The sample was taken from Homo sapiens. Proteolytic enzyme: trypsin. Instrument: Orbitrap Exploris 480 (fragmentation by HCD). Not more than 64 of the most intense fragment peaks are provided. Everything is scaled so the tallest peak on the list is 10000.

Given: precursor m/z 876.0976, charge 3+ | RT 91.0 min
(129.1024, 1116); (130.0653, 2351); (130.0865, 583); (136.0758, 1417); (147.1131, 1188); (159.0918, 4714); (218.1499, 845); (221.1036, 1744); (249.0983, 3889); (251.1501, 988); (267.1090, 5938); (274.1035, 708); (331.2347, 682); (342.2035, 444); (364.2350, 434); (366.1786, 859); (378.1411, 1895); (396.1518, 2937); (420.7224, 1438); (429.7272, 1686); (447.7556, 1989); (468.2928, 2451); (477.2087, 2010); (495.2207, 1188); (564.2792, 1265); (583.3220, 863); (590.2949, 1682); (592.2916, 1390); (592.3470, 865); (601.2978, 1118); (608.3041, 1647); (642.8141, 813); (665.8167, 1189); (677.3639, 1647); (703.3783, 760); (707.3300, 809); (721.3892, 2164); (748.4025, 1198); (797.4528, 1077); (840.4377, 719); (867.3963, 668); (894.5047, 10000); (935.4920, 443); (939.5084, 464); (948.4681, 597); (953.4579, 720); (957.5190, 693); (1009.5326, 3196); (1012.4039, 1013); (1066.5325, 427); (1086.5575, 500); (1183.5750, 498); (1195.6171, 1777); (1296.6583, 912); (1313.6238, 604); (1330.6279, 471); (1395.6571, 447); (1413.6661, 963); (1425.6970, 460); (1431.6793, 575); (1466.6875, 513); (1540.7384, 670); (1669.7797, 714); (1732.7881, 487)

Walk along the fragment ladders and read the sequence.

The 3+ precursor at m/z 876.0976 corresponds to a neutral mass of 2625.271 Da.

y series (read from the C-terminus; start 19.018, water plus a proton):
y1 147.1131: +128.0953 = K
y2 218.1499: +71.0368 = A
y3 331.2347: +113.0848 = L/I
y4 468.2928: +137.0581 = H
y5 583.3220: +115.0292 = D
y7 797.4528: +214.1308 = a gap, perhaps L/I + T
y8 894.5047: +97.0519 = P
y9 1009.5326: +115.0279 = D
y10 1195.6171: +186.0845 = W
y11 1296.6583: +101.0412 = T
y12 1425.6970: +129.0387 = E
y13 1540.7384: +115.0414 = D
y14 1669.7797: +129.0413 = E
Between the last y ion and the whole peptide (MH+): 956.50 = a gap, not read here

The b ladder begins at 1.007 (a proton) and is read from the N-terminus:
b2 267.1090: +266.1017 = a gap, perhaps E + H
b3 396.1518: +129.0428 = E
b4 495.2207: +99.0689 = V
b5 608.3041: +113.0834 = L/I
b6 721.3892: +113.0851 = L/I
b8 957.5190: +236.1298 = a gap, perhaps H + V
b9 1086.5575: +129.0385 = E
b11 1330.6279: +244.0704 = a gap, perhaps D + E, or M(+15.99) + P
b12 1431.6793: +101.0514 = T
b14 1732.7881: +301.1088 = a gap, perhaps D + W

Putting the steps together: {266.1017}EVLL{236.1298}EDETWDP{214.1308}DHLAK. This is not a full sequence. Each L may be isoleucine.

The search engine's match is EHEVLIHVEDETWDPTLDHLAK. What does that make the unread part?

EH weighs 266.102, for the gap of 266.1017.
HV weighs 236.127, for the gap of 236.1298.
TL weighs 214.132, for the gap of 214.1308.
Peptide mass: 2625.271 Da (calculated).

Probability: 99%
Fragment ions:
129.1024: y1-H2O
130.0865: y1-NH3
147.1131: y1
159.0918: imm. W
218.1499: y2
249.0983: b2-H2O
251.1501: internal IH
267.1090: b2
331.2347: y3
342.2035: internal EVL
364.2350: internal LIH
366.1786: internal HEV
378.1411: b3-H2O
396.1518: b3
420.7224: b7-H2O^2+
429.7272: b7^2+
447.7556: y8^2+
468.2928: y4
477.2087: b4-H2O
495.2207: b4
564.2792: internal PTLDH
583.3220: y5
590.2949: b5-H2O
592.2916: b10-H2O^2+
601.2978: b10^2+
608.3041: b5
665.8167: b11^2+
677.3639: internal PTLDHL
703.3783: b6-H2O
707.3300: b12-H2O^2+
721.3892: b6
797.4528: y7
840.4377: b7-H2O
894.5047: y8
939.5084: b8-H2O
953.4579: y16^2+
957.5190: b8
1009.5326: y9
1066.5325: y18^2+
1086.5575: b9
1183.5750: b10-H2O
1195.6171: y10
1296.6583: y11
1330.6279: b11
1413.6661: b12-H2O
1425.6970: y12
1431.6793: b12
1540.7384: y13
1669.7797: y14
1732.7881: b14